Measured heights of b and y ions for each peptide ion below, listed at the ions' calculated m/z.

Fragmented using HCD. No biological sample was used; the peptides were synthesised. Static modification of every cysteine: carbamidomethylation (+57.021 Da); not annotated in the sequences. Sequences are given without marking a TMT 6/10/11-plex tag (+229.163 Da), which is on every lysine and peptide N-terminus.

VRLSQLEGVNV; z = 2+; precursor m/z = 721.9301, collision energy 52
<peaks>
118.086|13 y1
232.129|19 y2
329.239|100 b1
407.261|67 b5^2
463.803|19 b6^2
485.340|27 b2
528.324|31 b7^2
556.835|9 b8^2
598.424|6 b3
685.456|60 b4
813.514|42 b5
926.598|7 b6
1055.641|15 b7
1112.662|10 b8
</peaks>

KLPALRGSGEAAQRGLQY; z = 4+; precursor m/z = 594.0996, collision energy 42
<peaks>
182.081|92 y1
294.218|100 b1^2
310.140|7 y2
350.760|81 b2^2
379.934|14 b6^3
399.286|9 b3^2
427.952|4 b8^3
434.805|89 b4^2
446.959|4 b9^3
489.973|48 b10^3
491.347|43 b5^2
513.652|35 b11^3
537.331|37 b12^3
580.017|31 b13^3
587.428|33 b1
632.051|9 b14^3
651.058|7 b15^3
700.512|8 b2
734.456|37 b10^2
764.405|9 y6
769.975|23 b11^2
805.493|22 b12^2
835.442|17 y7
837.440|39 y16^2
869.522|10 b13^2
893.982|9 y17^2
906.479|21 y8
1179.575|6 y11
1236.597|16 y12
</peaks>

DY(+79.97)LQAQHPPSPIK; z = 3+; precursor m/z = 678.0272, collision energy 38
<peaks>
293.710|31 y3^2
337.226|7 y4^2
345.197|5 b1
376.276|28 y1
385.752|14 y5^2
434.279|100 y6^2
489.360|7 y2
502.808|3 y7^2
583.266|7 b7^2
586.413|47 y3
588.227|9 b2
631.792|2 b8^2
673.445|20 y4
701.311|13 b3
770.497|34 y5
829.369|19 b4
867.550|30 y6
900.407|18 b5
1028.465|31 b6
1165.524|6 b7
</peaks>

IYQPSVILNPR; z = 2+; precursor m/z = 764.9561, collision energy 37
<peaks>
175.119|8 y1
272.172|27 y2
343.254|63 b1
386.215|6 y3
448.272|2 y8^2
499.299|9 y4
506.318|52 b2
612.383|8 y5
634.376|71 b3
711.451|5 y6
731.429|2 b4
798.483|8 y7
818.461|20 b5
895.536|100 y8
917.529|39 b6
1023.595|27 y9
1030.613|23 b7
1143.698|9 b8
1186.658|86 y10
1257.740|8 b9
</peaks>